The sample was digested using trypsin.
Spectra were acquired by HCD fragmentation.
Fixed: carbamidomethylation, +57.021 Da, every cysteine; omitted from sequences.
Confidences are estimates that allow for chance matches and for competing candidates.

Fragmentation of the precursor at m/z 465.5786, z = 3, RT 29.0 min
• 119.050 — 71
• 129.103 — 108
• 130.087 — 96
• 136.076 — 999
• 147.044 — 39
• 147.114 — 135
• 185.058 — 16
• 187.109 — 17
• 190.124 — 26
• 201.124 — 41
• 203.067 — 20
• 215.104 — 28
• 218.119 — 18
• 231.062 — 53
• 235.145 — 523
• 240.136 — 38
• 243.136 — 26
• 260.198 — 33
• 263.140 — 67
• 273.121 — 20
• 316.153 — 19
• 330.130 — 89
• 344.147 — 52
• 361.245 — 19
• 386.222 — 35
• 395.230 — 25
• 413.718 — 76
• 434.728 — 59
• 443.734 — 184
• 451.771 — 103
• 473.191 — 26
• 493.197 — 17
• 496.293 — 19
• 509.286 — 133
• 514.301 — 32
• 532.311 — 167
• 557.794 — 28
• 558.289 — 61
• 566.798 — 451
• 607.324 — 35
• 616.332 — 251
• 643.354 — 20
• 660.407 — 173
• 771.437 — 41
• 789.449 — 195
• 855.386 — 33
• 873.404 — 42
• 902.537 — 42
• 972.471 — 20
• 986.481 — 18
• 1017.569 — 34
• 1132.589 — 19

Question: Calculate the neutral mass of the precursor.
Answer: 1393.714 Da, from (m/z − 1.00728) × 3.

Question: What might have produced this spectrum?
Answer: YVDDIEKGNTIK
ID confidence: good
Alternatives: none

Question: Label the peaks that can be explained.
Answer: 129.103: y1-H2O | 130.087: y1-NH3 | 136.076: immonium Y | 147.114: y1 | 187.109: int(VD-CO) | 203.067: int(DD-CO) | 215.104: int(VD) | 231.062: int(DD) | 235.145: a2 | 243.136: int(IE) | 260.198: y2 | 263.140: b2 | 273.121: int(GNT) | 330.130: int(VDD) | 344.147: int(DDI) | 361.245: y3 | 386.222: y7-H2O^2 | 395.230: y7^2 | 451.771: y8^2 | 473.191: int(DDIE) | 493.197: b4 | 509.286: y9^2 | 514.301: y5-H2O | 532.311: y5 | 557.794: y10-H2O^2 | 558.289: y10-NH3^2 | 566.798: y10^2 | 607.324: y11-H2O^2 | 616.332: y11^2 | 660.407: y6 | 771.437: y7-H2O | 789.449: y7 | 902.537: y8 | 1017.569: y9 | 1132.589: y10

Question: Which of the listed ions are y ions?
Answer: y1, y2, y3, y5, y6, y7, y8, y9, y10 and y11.

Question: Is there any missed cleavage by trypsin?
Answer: Missed sites: 1, after K7.

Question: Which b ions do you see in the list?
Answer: b2 and b4.

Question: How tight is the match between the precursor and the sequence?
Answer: The theoretical m/z is 465.5769, which gives an error of +3.6 ppm.